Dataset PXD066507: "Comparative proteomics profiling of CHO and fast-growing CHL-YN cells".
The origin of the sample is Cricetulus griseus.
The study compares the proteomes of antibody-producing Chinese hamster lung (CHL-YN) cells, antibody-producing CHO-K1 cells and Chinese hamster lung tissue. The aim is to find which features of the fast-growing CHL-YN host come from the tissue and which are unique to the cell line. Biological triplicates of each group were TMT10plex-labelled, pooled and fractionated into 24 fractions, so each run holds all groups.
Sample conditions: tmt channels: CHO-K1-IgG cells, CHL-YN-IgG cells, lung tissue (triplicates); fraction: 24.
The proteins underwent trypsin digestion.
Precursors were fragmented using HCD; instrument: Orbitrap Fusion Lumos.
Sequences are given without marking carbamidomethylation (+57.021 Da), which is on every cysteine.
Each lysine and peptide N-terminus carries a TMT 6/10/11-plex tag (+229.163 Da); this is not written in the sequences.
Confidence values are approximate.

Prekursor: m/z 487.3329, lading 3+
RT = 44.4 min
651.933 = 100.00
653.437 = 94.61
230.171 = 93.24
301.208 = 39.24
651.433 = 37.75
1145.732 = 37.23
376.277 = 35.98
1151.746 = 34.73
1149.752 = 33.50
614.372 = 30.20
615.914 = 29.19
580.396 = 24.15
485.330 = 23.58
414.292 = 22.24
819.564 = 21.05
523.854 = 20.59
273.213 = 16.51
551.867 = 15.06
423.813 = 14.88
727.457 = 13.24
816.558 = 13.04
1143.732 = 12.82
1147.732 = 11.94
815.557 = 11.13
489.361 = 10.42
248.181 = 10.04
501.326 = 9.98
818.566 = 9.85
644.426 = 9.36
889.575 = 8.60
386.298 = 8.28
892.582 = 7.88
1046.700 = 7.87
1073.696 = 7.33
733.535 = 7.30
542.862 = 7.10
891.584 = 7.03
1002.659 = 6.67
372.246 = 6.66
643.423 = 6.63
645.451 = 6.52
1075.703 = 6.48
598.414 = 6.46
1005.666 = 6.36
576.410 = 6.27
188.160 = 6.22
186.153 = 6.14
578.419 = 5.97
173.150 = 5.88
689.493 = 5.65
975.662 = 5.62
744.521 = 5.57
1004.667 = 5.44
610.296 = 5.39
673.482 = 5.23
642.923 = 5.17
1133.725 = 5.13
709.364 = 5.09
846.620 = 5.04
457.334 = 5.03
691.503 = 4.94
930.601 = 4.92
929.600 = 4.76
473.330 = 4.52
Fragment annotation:
  230.171 whole tag
  301.208 b1
  376.277 y1
  614.372 b4
  580.396 y6(2+)
  485.330 b3
  414.292 b2
  523.854 y5(2+)
  273.213 a1
  423.813 y3(2+)
  727.457 b5
  386.298 a2
  1046.700 y5
  733.535 y2
  542.862 b6(2+)
  975.662 y4
  846.620 y3
  457.334 a3
Ranked matches: {"AIAEIKK": "95%"}
Mods: only the fixed ones; Chemical formula: C59[13C]12H125N12[15N]3O16; Calculated monoisotopic mass: 1458.9742 Da; Error: +1.8 ppm; Measured neutral mass: 1458.977 Da; Order not fixed by the main ion series: none